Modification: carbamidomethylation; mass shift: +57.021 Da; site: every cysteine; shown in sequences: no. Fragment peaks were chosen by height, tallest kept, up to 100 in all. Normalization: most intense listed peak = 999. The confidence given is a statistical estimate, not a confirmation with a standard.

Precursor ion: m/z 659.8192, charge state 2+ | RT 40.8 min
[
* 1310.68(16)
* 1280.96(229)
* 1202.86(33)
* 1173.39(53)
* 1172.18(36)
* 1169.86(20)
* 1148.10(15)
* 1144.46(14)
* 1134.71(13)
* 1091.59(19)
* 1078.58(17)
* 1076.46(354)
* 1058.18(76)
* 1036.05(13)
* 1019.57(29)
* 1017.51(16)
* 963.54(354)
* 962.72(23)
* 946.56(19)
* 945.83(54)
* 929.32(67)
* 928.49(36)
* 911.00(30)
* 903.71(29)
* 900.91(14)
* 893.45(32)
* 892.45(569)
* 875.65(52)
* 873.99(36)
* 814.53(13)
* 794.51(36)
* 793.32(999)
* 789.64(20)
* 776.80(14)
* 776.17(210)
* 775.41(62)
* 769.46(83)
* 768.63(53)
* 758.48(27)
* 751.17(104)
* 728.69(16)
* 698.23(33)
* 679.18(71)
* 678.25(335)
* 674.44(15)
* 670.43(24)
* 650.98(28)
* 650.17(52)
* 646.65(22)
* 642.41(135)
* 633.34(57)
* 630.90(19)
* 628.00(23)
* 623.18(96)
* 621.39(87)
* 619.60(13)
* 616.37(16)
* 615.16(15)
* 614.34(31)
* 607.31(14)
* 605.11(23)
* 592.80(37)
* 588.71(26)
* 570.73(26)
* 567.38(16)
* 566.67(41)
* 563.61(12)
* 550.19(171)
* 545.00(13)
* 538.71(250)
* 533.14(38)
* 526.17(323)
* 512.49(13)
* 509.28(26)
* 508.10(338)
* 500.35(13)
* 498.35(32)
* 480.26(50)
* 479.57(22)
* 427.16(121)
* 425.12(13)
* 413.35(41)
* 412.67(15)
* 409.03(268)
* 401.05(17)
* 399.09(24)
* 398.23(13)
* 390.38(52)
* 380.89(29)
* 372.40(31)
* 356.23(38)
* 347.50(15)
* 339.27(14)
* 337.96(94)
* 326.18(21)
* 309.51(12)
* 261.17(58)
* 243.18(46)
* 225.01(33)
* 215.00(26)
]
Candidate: EILAVDGACENK
Assignment confidence: almost certain, 99%
Alternatives: none close
Calculated monoisotopic mass: 1317.6235 Da | Precursor error: +0.3 ppm | Share of listed intensity explained: 72% | Bond coverage: 9 of 11 | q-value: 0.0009 | Protein match: Venom allergen 5 (NPIL_305621, A0A8X6NAS7) | Position in protein: 412-423 | Measured neutral mass: 1317.624 Da | Residues the ladder does not order: E1-I2, N11-K12
Fragment assignments: 261.17 is y2 | 550.19 is y4 | 621.39 is y5 | 678.25 is y6 | 793.32 is y7 | 892.45 is y8 | 963.54 is y9 | 1076.46 is y10 | 538.71 is y10++ | 356.23 is b3 | 427.16 is b4 | 526.17 is b5 | 698.23 is b7 | 769.46 is b8 | 929.32 is b9 | 533.14 is y4-NH3 | 775.41 is y7-H2O | 776.17 is y7-NH3 | 225.01 is b2-H2O | 337.96 is b3-H2O | 409.03 is b4-H2O | 508.10 is b5-H2O | 623.18 is b6-H2O | 751.17 is b8-H2O | 215.00 is a2 | 399.09 is a4 | 498.35 is a5 | 509.28 is b5-H2O M+1 | 679.18 is y6 M+1 | 794.51 is y7 M+1 | 893.45 is y8 M+1

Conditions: Sample from Nephila pilipes. Sample conditions: material: dragline silk. Proteins were subjected to digestion with trypsin. Instrument for these spectra: LTQ Orbitrap. Fragment masses are of low resolution, good to about 0.5 m/z.